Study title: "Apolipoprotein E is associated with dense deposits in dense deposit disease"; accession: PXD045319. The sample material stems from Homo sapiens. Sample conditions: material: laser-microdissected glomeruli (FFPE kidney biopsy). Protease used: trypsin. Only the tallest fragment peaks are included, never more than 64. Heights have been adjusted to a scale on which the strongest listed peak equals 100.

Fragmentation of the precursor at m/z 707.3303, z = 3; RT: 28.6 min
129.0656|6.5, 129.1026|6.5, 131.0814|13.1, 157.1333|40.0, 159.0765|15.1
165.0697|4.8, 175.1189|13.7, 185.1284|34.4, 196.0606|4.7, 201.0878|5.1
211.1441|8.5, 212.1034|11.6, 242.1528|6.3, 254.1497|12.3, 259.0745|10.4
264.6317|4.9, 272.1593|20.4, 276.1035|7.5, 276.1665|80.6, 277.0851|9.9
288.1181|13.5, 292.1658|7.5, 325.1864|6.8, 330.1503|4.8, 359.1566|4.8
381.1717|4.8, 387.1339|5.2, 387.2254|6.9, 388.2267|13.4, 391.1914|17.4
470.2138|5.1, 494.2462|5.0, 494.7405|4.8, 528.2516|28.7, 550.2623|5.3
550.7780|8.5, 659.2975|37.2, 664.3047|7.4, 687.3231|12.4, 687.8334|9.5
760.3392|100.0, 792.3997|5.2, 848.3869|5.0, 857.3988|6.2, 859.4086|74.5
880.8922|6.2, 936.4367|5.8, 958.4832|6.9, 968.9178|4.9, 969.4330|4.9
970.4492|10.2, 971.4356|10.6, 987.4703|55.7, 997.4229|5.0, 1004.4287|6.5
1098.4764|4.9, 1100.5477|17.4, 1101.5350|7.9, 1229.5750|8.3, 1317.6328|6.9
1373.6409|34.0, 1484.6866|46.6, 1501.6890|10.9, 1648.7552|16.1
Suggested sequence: LASAEM[Oxidation]QGSELQVTMHDTR (prob. 99%)
Modified residues: oxidation on M6; Error: +0.8 ppm; From protein: Basal cell adhesion molecule (BCAM, P50895); Position in protein: 78-96; Species: Homo sapiens; Measured neutral mass: 2118.969 Da; Residues the ladder does not order: L1-A2, A4-E5, G8-S9
Explained peaks: 131.0814 (int(AS-CO)); 157.1333 (a2); 159.0765 (int(AS)); 175.1189 (y1); 185.1284 (b2); 201.0878 (int(AE)); 254.1497 (b3-H2O); 259.0745 (int(EM[Oxidation]-H2O)); 264.6317 (y4(2+)); 272.1593 (b3); 276.1035 (int(M[Oxidation]Q)); 276.1665 (y2); 277.0851 (int(EM[Oxidation])); 288.1181 (int(SAE)); 325.1864 (b4-H2O); 330.1503 (y5(2+)); 359.1566 (int(ASAE)); 391.1914 (y3); 494.2462 (y8(2+)); 528.2516 (y4); 550.7780 (y9(2+)); 659.2975 (y5); 687.3231 (y12(2+)); 760.3392 (y6); 859.4086 (y7); 880.8922 (y15-NH3(2+)); 970.4492 (y8-NH3); 987.4703 (y8); 1100.5477 (y9); 1229.5750 (y10); 1373.6409 (y12); 1484.6866 (y13-NH3); 1501.6890 (y13); 1648.7552 (y14)